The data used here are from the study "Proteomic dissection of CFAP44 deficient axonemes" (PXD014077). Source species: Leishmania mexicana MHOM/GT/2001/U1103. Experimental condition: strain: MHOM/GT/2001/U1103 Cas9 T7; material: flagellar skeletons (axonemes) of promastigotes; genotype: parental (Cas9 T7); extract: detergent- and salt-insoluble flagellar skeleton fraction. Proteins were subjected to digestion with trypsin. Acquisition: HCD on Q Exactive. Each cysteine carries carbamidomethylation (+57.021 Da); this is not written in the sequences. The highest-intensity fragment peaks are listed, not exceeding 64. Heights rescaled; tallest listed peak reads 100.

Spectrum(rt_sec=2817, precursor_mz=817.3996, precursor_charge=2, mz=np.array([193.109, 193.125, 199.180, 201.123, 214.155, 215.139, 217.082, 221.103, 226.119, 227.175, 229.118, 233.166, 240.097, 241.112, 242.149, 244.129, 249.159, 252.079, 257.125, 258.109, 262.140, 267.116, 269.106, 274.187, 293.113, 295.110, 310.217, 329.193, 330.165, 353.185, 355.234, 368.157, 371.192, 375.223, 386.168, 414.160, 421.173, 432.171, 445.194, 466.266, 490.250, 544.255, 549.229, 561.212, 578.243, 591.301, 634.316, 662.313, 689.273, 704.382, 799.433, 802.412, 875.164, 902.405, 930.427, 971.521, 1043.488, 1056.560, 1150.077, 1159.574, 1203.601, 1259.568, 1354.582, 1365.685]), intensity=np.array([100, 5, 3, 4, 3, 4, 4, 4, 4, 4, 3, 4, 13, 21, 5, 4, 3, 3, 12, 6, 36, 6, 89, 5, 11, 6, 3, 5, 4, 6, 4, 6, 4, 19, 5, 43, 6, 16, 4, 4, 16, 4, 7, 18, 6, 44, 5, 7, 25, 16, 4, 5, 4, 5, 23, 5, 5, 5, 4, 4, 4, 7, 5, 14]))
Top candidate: HMYEQQLITDLDK (secure, 99%)
Modified residues: none; Mass error: +1.8 ppm; Explained intensity: 71%; Cleavages seen: 9 of 12; Protein's organism: Leishmania mexicana; Observed mass: 1632.785 Da; Residues the ladder does not order: H1-M2, Q6-L7, D12-K13
Annotated peaks: LI-CO internal at 199.180, DL-CO internal at 201.123, QL-CO internal at 214.155, IT internal at 215.139, TD internal at 217.082, LI internal at 227.175, DL internal at 229.118, EQ-H2O internal at 240.097, a2 at 241.112, QL internal at 242.149, y2-H2O at 244.129, QQ internal at 257.125, EQ internal at 258.109, y2 at 262.140, MY-CO internal at 267.116, b2 at 269.106, YE internal at 293.113, MY internal at 295.110, ITD internal at 330.165, QLI internal at 355.234, EQQ-H2O internal at 368.157, y3 at 375.223, EQQ internal at 386.168, b3-H2O at 414.160, YEQ internal at 421.173, b3 at 432.171, TDLD internal at 445.194, y4 at 490.250, YEQQ internal at 549.229, b4 at 561.212, y5 at 591.301, b5 at 689.273, y6 at 704.382, b7 at 930.427, b8 at 1043.488, y9-NH3 at 1056.560, b10 at 1259.568, y11 at 1365.685